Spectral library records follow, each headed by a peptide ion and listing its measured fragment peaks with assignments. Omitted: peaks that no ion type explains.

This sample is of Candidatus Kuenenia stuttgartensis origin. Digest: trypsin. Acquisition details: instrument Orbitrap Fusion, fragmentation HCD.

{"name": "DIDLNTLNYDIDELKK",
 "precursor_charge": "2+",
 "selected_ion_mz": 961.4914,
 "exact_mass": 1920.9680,
 "mzs": [129.103, 201.125, 229.119, 344.147, 632.365, 745.448, 860.477, 1023.541, 1137.584, 1250.666, 1351.716, 1352.721, 1465.758, 1466.764],
 "intensities": [166, 571, 447, 999, 133, 130, 151, 182, 462, 220, 208, 251, 189, 246],
 "label": ["y1-H2O", "a2", "b2", "b3", "y5", "y6", "y7", "y8", "y9", "y10", "y11", "y11 isotope", "y12", "y12 isotope"]}
Posterior probability: 99%

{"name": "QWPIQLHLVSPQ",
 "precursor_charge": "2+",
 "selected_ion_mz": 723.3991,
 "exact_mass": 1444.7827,
 "mzs": [147.077, 159.093, 185.093, 227.104, 244.131, 251.152, 287.152, 297.136, 298.120, 315.147, 331.163, 339.204, 350.221, 364.236, 395.173, 437.253, 443.241, 452.289, 492.295, 499.784, 549.319, 589.349, 635.332, 636.312, 680.377, 702.433, 714.400, 748.418, 885.478, 886.461, 921.521, 998.562, 999.547, 1097.631, 1098.617, 1115.642, 1131.658, 1184.667, 1185.647],
 "intensities": [182, 74, 90, 54, 999, 36, 562, 169, 80, 160, 302, 116, 37, 35, 35, 48, 93, 70, 36, 65, 44, 176, 38, 38, 100, 254, 41, 59, 45, 126, 38, 72, 111, 84, 114, 49, 327, 56, 70],
 "label": ["y1", "imm(W)", "internal SP", "y2-NH3", "y2", "internal LH", "a2", "b2-H2O", "b2-NH3", "b2", "y3", "internal PIQ", "internal HLV", "internal LHL", "b3-NH3", "internal HLVS", "b7-H2O(2+)", "internal PIQL", "internal IQLH", "b8-H2O(2+)", "b9-H2O(2+)", "internal PIQLH", "b5-H2O", "b5-NH3", "y6", "internal PIQLHL", "precursor-H2O(2+)", "b6-H2O", "b7-H2O", "b7-NH3", "y8", "b8-H2O", "b8-NH3", "b9-H2O", "b9-NH3", "b9", "y10", "b10-H2O", "b10-NH3"]}
Posterior probability: 99%